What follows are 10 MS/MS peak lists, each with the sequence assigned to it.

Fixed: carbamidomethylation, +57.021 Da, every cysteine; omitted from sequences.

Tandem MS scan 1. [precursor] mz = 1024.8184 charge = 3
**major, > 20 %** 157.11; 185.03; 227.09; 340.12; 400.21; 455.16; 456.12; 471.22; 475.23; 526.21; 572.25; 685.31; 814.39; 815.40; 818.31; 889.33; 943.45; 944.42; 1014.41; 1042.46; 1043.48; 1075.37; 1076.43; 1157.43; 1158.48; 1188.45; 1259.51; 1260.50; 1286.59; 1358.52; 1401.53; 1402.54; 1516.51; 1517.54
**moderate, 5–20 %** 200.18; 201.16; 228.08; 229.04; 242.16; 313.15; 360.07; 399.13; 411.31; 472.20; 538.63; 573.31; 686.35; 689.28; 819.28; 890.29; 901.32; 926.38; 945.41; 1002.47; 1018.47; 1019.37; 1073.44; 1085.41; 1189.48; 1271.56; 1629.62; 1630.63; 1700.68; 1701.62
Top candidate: AIPELDAYEAEGLALDDEDVEELTASQR(+10.01) (confidence 0.99)
Formula: C124[13C]6H204N28[15N]4O53 | Share of listed intensity explained: 60% | Backbone bonds with an ion: 17 of 27 | Taxon: Homo sapiens | Measured neutral mass: 3071.433 Da | Order taken from the database: A1-E9, E11-G12, Q27-R28
Fragment matches:
mz,ion
157.11,a2 or y2++
185.03,y1 or b2
313.15,y2
400.21,y3
471.22,y4
472.20,y4 isotope
572.25,y5
573.31,y5 isotope
685.31,y6
686.35,y6 isotope
814.39,y7
926.38,y8-NH3
943.45,y8
944.42,y8 isotope
1002.47,b9
1042.46,y9
1043.48,y9 isotope
1073.44,b10
1157.43,y10
1158.48,y10 isotope
1259.51,b12
1260.50,b12 isotope
1286.59,y11
1401.53,y12
1402.54,y12 isotope
1516.51,y13
1517.54,y13 isotope
1629.62,y14
1630.63,y14 isotope
1700.68,y15
1701.62,y15 isotope

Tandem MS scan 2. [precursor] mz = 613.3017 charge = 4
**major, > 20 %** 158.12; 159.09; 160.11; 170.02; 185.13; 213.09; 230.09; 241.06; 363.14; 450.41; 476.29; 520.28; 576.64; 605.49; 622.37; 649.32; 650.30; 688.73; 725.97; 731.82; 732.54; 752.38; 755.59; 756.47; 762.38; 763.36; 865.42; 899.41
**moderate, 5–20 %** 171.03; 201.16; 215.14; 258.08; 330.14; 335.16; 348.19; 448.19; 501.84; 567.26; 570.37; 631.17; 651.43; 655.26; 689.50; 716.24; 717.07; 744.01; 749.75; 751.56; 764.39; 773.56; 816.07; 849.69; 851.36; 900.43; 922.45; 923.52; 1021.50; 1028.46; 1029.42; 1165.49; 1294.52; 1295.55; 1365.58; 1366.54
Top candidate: WAETVR(+10.01)PEEVSQEHIETAYR(+10.01) (confidence 0.99)
Formula: C94[13C]12H160N22[15N]8O36 | Share of listed intensity explained: 50% | Backbone bonds with an ion: 14 of 19 | Taxon: Homo sapiens | Measured neutral mass: 2449.178 Da | Order taken from the database: V5-R6, P7-V10, T17-A18
Fragment matches:
mz,ion
159.09,Imm-W
185.13,y1
230.09,a2
258.08,b2
330.14,y2-H2O
348.19,y2
450.41,y7++
520.28,y4
622.37,y10++
649.32,y5
650.30,y5 isotope
655.26,y16+++
688.73,y17+++
731.82,y18+++
755.59,y19+++
762.38,y6
763.36,y6 isotope
849.69,y14++
899.41,y7
900.43,y7 isotope
923.52,y15-H2O++
1028.46,y8
1029.42,y8 isotope
1294.52,b11
1295.55,b11 isotope

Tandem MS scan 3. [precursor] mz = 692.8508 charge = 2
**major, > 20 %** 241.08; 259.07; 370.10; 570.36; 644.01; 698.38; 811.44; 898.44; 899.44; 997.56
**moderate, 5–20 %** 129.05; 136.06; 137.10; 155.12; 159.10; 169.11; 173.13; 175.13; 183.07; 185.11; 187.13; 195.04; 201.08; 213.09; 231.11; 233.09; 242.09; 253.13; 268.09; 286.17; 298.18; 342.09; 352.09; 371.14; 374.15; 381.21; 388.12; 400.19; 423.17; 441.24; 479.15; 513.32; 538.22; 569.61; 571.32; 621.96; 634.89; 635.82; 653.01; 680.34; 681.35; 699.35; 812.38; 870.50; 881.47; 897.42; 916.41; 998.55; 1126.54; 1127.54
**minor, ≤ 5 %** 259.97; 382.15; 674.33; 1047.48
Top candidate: EEEVSLQGINTR(+10.01) (confidence 0.99)
Formula: C50[13C]6H95N13[15N]4O23 | Share of listed intensity explained: 60% | Backbone bonds with an ion: 10 of 11 | Taxon: Homo sapiens | Measured neutral mass: 1383.687 Da | Order taken from the database: none
Fragment matches:
mz,ion
185.11,y1
231.11,a2
241.08,b2-H2O
259.07,b2
268.09,y2-H2O
286.17,y2
370.10,b3-H2O
371.14,b3-H2O isotope
388.12,b3
400.19,y3
513.32,y4
570.36,y5
571.32,y5 isotope
680.34,y6-H2O
681.35,y6-NH3
698.38,y6
699.35,y6 isotope
811.44,y7
812.38,y7 isotope
881.47,y8-NH3
898.44,y8
899.44,y8 isotope
997.56,y9
998.55,y9 isotope
1126.54,y10
1127.54,y10 isotope

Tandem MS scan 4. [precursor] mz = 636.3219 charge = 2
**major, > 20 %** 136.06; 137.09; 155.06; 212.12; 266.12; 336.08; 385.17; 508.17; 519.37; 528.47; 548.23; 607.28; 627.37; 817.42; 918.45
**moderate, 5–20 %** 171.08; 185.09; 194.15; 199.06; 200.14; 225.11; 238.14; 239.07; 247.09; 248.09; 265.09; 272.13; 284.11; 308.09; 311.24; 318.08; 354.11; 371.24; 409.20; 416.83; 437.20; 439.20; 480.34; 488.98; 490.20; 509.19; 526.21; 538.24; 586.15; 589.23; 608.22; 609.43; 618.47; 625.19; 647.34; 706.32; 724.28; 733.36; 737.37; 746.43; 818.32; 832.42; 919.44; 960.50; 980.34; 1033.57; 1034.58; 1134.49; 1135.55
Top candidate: ESHTAVVYTEK(+8.01) (confidence 0.99)
Formula: C49[13C]6H86N12[15N]2O20 | Share of listed intensity explained: 62% | Backbone bonds with an ion: 9 of 10 | Taxon: Homo sapiens | Measured neutral mass: 1270.629 Da | Order taken from the database: E1-S2
Fragment matches:
mz,ion
136.06,Imm-Y
137.09,y1-H2O
155.06,y1
199.06,b2-H2O
266.12,y2-H2O
284.11,y2
336.08,b3-H2O
354.11,b3
385.17,y3
409.20,y7++
437.20,b4-H2O
508.17,b5-H2O
519.37,y9-H2O++
526.21,b5
528.47,y9++
548.23,y4
607.28,b6-H2O
625.19,b6
627.37,p-H2O++
647.34,y5
706.32,b7-H2O
724.28,b7
746.43,y6
817.42,y7
818.32,y7 isotope
918.45,y8
919.44,y8 isotope

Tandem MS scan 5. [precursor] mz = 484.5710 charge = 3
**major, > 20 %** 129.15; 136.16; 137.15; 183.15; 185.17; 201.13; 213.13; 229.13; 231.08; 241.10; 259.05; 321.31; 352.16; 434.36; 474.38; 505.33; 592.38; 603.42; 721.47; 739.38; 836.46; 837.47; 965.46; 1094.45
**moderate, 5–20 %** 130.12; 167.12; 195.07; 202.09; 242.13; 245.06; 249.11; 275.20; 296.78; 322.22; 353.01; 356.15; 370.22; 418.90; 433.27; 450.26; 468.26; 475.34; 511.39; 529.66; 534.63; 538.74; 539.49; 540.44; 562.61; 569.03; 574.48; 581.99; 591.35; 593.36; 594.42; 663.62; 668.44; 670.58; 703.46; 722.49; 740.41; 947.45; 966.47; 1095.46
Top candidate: VEEEEDESALK(+8.01)R(+10.01) (confidence 0.99)
Formula: C46[13C]12H96N10[15N]6O26 | Share of listed intensity explained: 52% | Backbone bonds with an ion: 10 of 11 | Taxon: Homo sapiens | Measured neutral mass: 1450.691 Da | Order taken from the database: V1-E2
Fragment matches:
mz,ion
167.12,y1-H2O
185.17,y1
201.13,a2
229.13,b2
241.10,y6+++
296.78,y5++
321.31,y2
418.90,y7++
434.36,y3
474.38,b8++ or y8-H2O++
505.33,y4
592.38,y5
593.36,y5 isotope
703.46,y6-H2O
721.47,y6
722.49,y6 isotope
836.46,y7
837.47,y7 isotope
947.45,b8 or y8-H2O
965.46,y8
966.47,y8 isotope
1094.45,y9
1095.46,y9 isotope

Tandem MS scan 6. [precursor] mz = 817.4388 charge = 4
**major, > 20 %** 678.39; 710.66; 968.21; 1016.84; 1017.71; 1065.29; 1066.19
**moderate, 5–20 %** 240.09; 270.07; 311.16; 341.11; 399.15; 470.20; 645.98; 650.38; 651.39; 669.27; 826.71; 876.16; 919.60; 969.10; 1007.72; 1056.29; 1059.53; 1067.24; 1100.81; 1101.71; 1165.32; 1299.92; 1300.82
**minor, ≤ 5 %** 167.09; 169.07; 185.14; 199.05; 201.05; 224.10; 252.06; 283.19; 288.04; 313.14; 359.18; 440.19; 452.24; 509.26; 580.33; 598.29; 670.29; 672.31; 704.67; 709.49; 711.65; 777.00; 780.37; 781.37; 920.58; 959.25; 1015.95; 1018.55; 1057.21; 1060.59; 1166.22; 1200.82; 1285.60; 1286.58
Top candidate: ESAAPAAAPTAEAPPPSVVTR(+10.01)PEPQALPSPAIR(+10.01) (confidence 0.99)
Formula: C131[13C]12H232N32[15N]8O46 | Share of listed intensity explained: 63% | Backbone bonds with an ion: 15 of 32 | Taxon: Homo sapiens | Measured neutral mass: 3265.726 Da | Order taken from the database: E1-A3, P5-A7, P9-T10, V18-R21, P22-E23, P24-L27, P28-R33
Fragment matches:
mz,ion
167.09,y1-H2O
199.05,b2-H2O
270.07,b3-H2O
288.04,b3
341.11,b4-H2O
359.18,b4
509.26,b6-H2O
580.33,b7-H2O
598.29,b7
650.38,y6
669.27,b8
678.39,y19+++
710.66,y20+++
876.16,y16++
919.60,y17++
968.21,y18++
1016.84,y19++
1059.53,y10
1060.59,y10 isotope
1065.29,y20++
1100.81,y21++
1165.32,y22++
1200.82,y23++
1285.60,y12
1286.58,y12 isotope
1299.92,y25++

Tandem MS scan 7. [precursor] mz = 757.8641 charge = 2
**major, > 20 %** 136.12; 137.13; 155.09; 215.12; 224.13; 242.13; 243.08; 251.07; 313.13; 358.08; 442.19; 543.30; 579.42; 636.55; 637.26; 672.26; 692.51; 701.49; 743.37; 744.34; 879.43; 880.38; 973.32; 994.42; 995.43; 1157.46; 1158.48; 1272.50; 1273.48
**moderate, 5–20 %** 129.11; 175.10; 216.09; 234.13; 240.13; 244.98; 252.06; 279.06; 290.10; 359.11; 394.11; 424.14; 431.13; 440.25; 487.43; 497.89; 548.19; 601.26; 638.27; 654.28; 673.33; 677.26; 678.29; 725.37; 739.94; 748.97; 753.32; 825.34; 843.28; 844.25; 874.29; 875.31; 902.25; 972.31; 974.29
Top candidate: LEDYDK(+8.01)AETEASK(+8.01) (confidence 0.99)
Formula: C51[13C]12H99N11[15N]4O27 | Share of listed intensity explained: 68% | Backbone bonds with an ion: 12 of 12 | Taxon: Homo sapiens | Measured neutral mass: 1513.714 Da | Order taken from the database: none
Fragment matches:
mz,ion
136.12,Imm-Y
137.13,y1-H2O
155.09,y1
215.12,a2
224.13,y2-H2O
242.13,y2
313.13,y3
358.08,b3
359.11,b3 isotope
424.14,y4-H2O
440.25,y8++
442.19,y4
497.89,y9++
543.30,y5
579.42,y10++
637.26,b11++ or y11++
654.28,y6-H2O
672.26,y6
673.33,y6 isotope
701.49,y12++
743.37,y7
744.34,y7 isotope
748.97,p-H2O++
825.34,b7-H2O
843.28,b7
844.25,b7 isotope
879.43,y8
880.38,y8 isotope
972.31,b8
994.42,y9
995.43,y9 isotope
1157.46,y10
1158.48,y10 isotope
1272.50,y11

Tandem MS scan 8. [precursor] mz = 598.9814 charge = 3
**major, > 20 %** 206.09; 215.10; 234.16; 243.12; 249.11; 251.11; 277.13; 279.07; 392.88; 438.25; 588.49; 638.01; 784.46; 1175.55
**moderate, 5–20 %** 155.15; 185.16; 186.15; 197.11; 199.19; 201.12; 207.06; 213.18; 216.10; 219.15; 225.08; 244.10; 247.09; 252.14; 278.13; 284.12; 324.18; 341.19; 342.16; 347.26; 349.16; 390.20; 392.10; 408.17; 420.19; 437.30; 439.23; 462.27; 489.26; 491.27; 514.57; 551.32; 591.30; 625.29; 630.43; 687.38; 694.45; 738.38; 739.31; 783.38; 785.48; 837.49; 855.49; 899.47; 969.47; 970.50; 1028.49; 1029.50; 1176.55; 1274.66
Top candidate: MFEIVFEDPK(+8.01)IPGEK(+8.01) (confidence 0.99)
Formula: C71[13C]12H127N13[15N]4O24S | Share of listed intensity explained: 55% | Backbone bonds with an ion: 13 of 14 | Taxon: Homo sapiens | Measured neutral mass: 1793.922 Da | Order taken from the database: M1-F2
Fragment matches:
mz,ion
155.15,y1
251.11,a2
279.07,b2
284.12,y2
324.18,y3-NH3
341.19,y3
390.20,b3-H2O
392.88,y7++
408.17,b3
420.19,y4-H2O
438.25,y4
439.23,y4 isotope
551.32,y5
588.49,y10++
638.01,y11++
687.38,y6
694.45,y12++
784.46,y7
785.48,y7 isotope
899.47,y8
1028.49,y9
1029.50,y9 isotope
1175.55,y10
1176.55,y10 isotope
1274.66,y11

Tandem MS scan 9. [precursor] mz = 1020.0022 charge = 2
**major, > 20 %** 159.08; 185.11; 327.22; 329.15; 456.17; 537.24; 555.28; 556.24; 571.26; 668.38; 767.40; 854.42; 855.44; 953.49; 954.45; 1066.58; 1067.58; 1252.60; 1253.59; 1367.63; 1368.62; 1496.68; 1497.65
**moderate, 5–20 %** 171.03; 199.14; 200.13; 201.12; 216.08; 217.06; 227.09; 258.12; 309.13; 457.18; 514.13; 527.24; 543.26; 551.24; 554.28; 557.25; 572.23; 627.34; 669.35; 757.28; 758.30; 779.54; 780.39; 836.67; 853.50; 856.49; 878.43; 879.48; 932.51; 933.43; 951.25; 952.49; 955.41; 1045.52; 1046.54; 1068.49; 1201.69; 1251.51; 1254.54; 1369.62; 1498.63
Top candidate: DTPTQEDWLVSVLPEGSR(+10.01) (confidence 0.99)
Formula: C82[13C]6H137N19[15N]4O32 | Share of listed intensity explained: 60% | Backbone bonds with an ion: 12 of 17 | Taxon: Homo sapiens | Measured neutral mass: 2037.990 Da | Order taken from the database: D1-T2, P3-Q5, P14-E15, G16-S17
Fragment matches:
mz,ion
159.08,Imm-W
185.11,y1
217.06,b2
329.15,y3
537.24,y5-H2O
543.26,b5
555.28,y5
556.24,y5 isotope
668.38,y6
669.35,y6 isotope
767.40,y7
854.42,y8
855.44,y8 isotope
953.49,y9
954.45,y9 isotope
1066.58,y10
1067.58,y10 isotope
1252.60,y11
1253.59,y11 isotope
1367.63,y12
1368.62,y12 isotope
1496.68,y13
1497.65,y13 isotope

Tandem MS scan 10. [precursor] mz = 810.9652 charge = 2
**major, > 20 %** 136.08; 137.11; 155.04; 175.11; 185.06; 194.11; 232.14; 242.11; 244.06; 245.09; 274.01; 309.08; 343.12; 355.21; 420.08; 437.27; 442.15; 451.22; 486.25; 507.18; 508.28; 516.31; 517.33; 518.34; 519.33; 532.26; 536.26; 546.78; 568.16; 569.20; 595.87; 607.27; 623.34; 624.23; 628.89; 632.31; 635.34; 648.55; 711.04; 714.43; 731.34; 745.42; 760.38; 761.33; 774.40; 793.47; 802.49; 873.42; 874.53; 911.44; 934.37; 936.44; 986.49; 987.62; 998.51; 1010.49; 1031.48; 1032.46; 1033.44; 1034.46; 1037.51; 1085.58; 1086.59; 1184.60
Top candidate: GK(+8.01)DQVVILHHMLSK(+8.01) (confidence 0.99)
Formula: C59[13C]12H121N17[15N]4O19S | Share of listed intensity explained: 49% | Backbone bonds with an ion: 12 of 13 | Taxon: Homo sapiens | Measured neutral mass: 1619.916 Da | Order taken from the database: G1-K2
Fragment matches:
mz,ion
137.11,y1-H2O
155.04,y1
194.11,b2
242.11,y2
309.08,b3
355.21,y3
420.08,b4-NH3
437.27,b4
486.25,y4
508.28,a5
518.34,b5-H2O
536.26,b5
607.27,a6
623.34,y5
624.23,y5 isotope
635.34,b6
714.43,y12++
731.34,b7-NH3
760.38,y6
761.33,y6 isotope
873.42,y7
874.53,y7 isotope
986.49,y8
987.62,y8 isotope
998.51,b9
1085.58,y9
1086.59,y9 isotope
1184.60,y10

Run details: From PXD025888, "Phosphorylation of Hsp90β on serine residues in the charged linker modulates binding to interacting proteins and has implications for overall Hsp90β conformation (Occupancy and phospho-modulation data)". Species: Homo sapiens. Measured on Orbitrap Fusion. Fragment m/z values are accurate only to about 0.5.